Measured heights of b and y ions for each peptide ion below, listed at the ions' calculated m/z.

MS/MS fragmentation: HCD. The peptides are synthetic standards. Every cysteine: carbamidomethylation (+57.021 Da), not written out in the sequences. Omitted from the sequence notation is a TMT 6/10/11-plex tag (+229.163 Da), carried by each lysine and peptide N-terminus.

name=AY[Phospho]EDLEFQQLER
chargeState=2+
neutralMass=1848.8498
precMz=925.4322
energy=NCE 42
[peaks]
175.119 | 1.00 (y1+)
301.207 | 0.57 (b1+)
304.162 | 0.15 (y2+)
417.246 | 0.17 (y3+)
544.237 | 0.23 (b2+)
545.304 | 0.11 (y4+)
673.280 | 0.11 (b3+)
673.363 | 0.06 (y5+)
788.307 | 0.99 (b4+)
820.431 | 0.29 (y6+)
901.391 | 0.28 (b5+)
949.474 | 0.09 (y7+)
1030.433 | 0.45 (b6+)
1062.558 | 0.43 (y8+)
1305.560 | 0.02 (b8+)
1306.627 | 0.05 (y10+)
1675.745 | 0.04 (b11+)
END

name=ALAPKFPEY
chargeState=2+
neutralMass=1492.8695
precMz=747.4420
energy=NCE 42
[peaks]
301.207 | 0.90 (b1+)
408.177 | 0.14 (y3+)
414.291 | 1.00 (b2+)
470.323 | 0.26 (b5++)
485.328 | 0.93 (b3+)
543.857 | 0.14 (b6++)
555.245 | 0.10 (y4+)
582.381 | 0.05 (b4+)
656.905 | 0.05 (b8++)
912.503 | 0.06 (y5+)
939.639 | 0.02 (b5+)
1009.556 | 0.37 (y6+)
1080.593 | 0.08 (y7+)
1193.677 | 0.01 (y8+)
END

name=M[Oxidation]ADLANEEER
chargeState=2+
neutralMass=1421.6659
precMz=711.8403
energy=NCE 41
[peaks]
175.119 | 0.87 (y1+)
304.162 | 0.72 (y2+)
377.206 | 0.06 (b1+)
433.204 | 0.24 (y3+)
448.243 | 0.02 (b2+)
488.223 | 0.01 (y8++)
562.247 | 0.07 (y4+)
563.270 | 0.13 (b3+)
676.290 | 0.05 (y5+)
676.354 | 0.05 (b4+)
747.327 | 0.14 (y6+)
860.411 | 1.00 (y7+)
975.438 | 0.19 (y8+)
990.476 | 0.02 (b7+)
1046.475 | 0.41 (y9+)
END

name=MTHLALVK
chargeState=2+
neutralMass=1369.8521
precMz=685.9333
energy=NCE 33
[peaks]
356.704 | 0.02 (b4++)
361.211 | 0.54 (b1+)
376.276 | 0.89 (y1+)
392.223 | 0.08 (b5++)
448.765 | 0.04 (b6++)
455.308 | 0.05 (y6++)
462.258 | 0.47 (b2+)
475.344 | 0.47 (y2+)
505.832 | 0.06 (y7++)
588.428 | 0.46 (y3+)
599.317 | 0.60 (b3+)
659.465 | 1.00 (y4+)
712.401 | 0.53 (b4+)
772.549 | 0.48 (y5+)
783.438 | 0.44 (b5+)
896.523 | 0.35 (b6+)
909.608 | 0.28 (y6+)
995.591 | 0.29 (b7+)
1010.656 | 0.25 (y7+)
END

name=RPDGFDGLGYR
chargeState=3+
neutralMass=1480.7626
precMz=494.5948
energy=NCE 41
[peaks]
175.119 | 0.50 (y1+)
193.639 | 0.12 (b1++)
242.166 | 0.03 (b2++)
299.679 | 1.00 (b3++)
328.190 | 0.09 (b4++)
338.182 | 0.05 (y2+)
386.271 | 0.06 (b1+)
395.204 | 0.37 (y3+)
401.724 | 0.07 (b5++)
459.238 | 0.70 (b6++)
483.324 | 0.03 (b2+)
487.748 | 0.56 (b7++)
508.288 | 0.10 (y4+)
544.290 | 0.13 (b8++)
548.757 | 0.03 (y10++)
565.309 | 0.92 (y5+)
572.801 | 0.25 (b9++)
598.351 | 0.07 (b3+)
654.333 | 0.03 (b10++)
680.336 | 0.28 (y6+)
827.405 | 0.05 (y7+)
884.426 | 0.32 (y8+)
917.468 | 0.06 (b6+)
974.489 | 0.12 (b7+)
999.453 | 0.05 (y9+)
1096.506 | 0.11 (y10+)
1144.595 | 0.04 (b9+)
END

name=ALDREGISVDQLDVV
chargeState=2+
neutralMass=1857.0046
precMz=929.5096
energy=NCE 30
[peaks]
217.155 | 0.01 (y2+)
301.207 | 0.03 (b1+)
414.291 | 0.02 (b2+)
445.266 | 0.01 (y4+)
529.318 | 0.08 (b3+)
536.303 | 0.01 (b8++)
585.838 | 0.03 (b9++)
643.351 | 0.42 (b10++)
707.380 | 0.17 (b11++)
763.922 | 0.12 (b12++)
814.462 | 0.02 (b5+)
821.436 | 1.00 (b13++)
870.970 | 0.32 (b14++)
871.484 | 0.18 (b6+)
984.568 | 0.02 (b7+)
1170.668 | 0.01 (b9+)
1285.695 | 0.03 (b10+)
1329.701 | 0.03 (y12+)
1413.754 | 0.01 (b11+)
END

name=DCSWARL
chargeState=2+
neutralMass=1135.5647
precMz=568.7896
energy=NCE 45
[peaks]
132.102 | 0.10 (y1+)
288.203 | 0.11 (y2+)
345.197 | 0.79 (b1+)
359.240 | 0.10 (y3+)
503.242 | 0.10 (b6++)
505.228 | 0.51 (b2+)
545.319 | 0.07 (y4+)
592.260 | 1.00 (b3+)
632.352 | 0.08 (y5+)
778.339 | 0.32 (b4+)
792.382 | 0.34 (y6+)
849.376 | 0.15 (b5+)
END

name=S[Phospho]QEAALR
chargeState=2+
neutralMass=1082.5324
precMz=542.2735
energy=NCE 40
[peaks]
175.119 | 1.00 (y1+)
288.203 | 0.19 (y2+)
359.240 | 0.10 (y3+)
397.169 | 0.09 (b1+)
430.277 | 0.34 (y4+)
559.320 | 0.11 (y5+)
654.270 | 0.14 (b3+)
687.378 | 0.17 (y6+)
725.307 | 0.14 (b4+)
796.344 | 0.19 (b5+)
909.428 | 0.02 (b6+)
END

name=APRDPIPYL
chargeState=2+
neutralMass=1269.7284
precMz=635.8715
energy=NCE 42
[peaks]
132.102 | 0.03 (y1+)
295.165 | 0.47 (y2+)
301.207 | 0.53 (b1+)
335.198 | 1.00 (b4++)
383.724 | 0.24 (b5++)
392.218 | 0.37 (y3+)
398.260 | 0.02 (b2+)
437.245 | 0.01 (y7++)
440.266 | 0.22 (b6++)
488.793 | 0.20 (b7++)
505.302 | 0.01 (y4+)
554.361 | 0.10 (b3+)
570.324 | 0.06 (b8++)
669.388 | 0.22 (b4+)
766.441 | 0.06 (b5+)
879.525 | 0.14 (b6+)
970.536 | 0.11 (y8+)
END

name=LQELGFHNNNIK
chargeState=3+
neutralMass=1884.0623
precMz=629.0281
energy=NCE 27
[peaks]
376.276 | 1.00 (y1+)
484.777 | 0.50 (y6++)
527.798 | 1.00 (b7++)
584.819 | 1.00 (b8++)
641.841 | 0.50 (b9++)
831.489 | 0.50 (y5+)
917.529 | 0.50 (b6+)
END

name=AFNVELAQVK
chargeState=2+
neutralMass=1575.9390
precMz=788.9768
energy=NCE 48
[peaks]
301.207 | 0.87 (b1+)
376.276 | 0.51 (y1+)
448.276 | 0.45 (b2+)
475.344 | 0.18 (y2+)
562.319 | 1.00 (b3+)
603.403 | 0.11 (y3+)
661.387 | 0.28 (b4+)
674.440 | 0.10 (y4+)
787.524 | 0.05 (y5+)
790.430 | 0.55 (b5+)
903.514 | 0.14 (b6+)
916.567 | 0.04 (y6+)
974.551 | 0.07 (b7+)
END

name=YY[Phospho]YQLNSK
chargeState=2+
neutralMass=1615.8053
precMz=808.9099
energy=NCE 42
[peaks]
376.276 | 0.46 (y1+)
393.234 | 1.00 (b1+)
463.308 | 0.52 (y2+)
577.351 | 0.53 (y3+)
636.263 | 0.64 (b2+)
690.435 | 0.41 (y4+)
799.327 | 0.33 (b3+)
818.493 | 0.15 (y5+)
927.385 | 0.49 (b4+)
981.557 | 0.11 (y6+)
1040.469 | 0.09 (b5+)
1154.512 | 0.08 (b6+)
1224.586 | 0.03 (y7+)
1241.544 | 0.03 (b7+)
END

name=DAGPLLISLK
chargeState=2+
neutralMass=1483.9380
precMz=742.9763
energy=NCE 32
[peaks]
345.197 | 0.71 (b1+)
376.276 | 0.72 (y1+)
416.234 | 0.54 (b2+)
473.256 | 0.58 (b3+)
489.360 | 0.31 (y2+)
506.852 | 0.02 (y7++)
570.308 | 0.08 (b4+)
576.392 | 1.00 (y3+)
683.393 | 0.55 (b5+)
689.476 | 0.66 (y4+)
796.477 | 0.79 (b6+)
802.560 | 0.32 (y5+)
909.561 | 0.49 (b7+)
915.644 | 0.05 (y6+)
996.593 | 0.20 (b8+)
1012.697 | 0.30 (y7+)
1069.718 | 0.31 (y8+)
1109.677 | 0.11 (b9+)
1140.755 | 0.27 (y9+)
END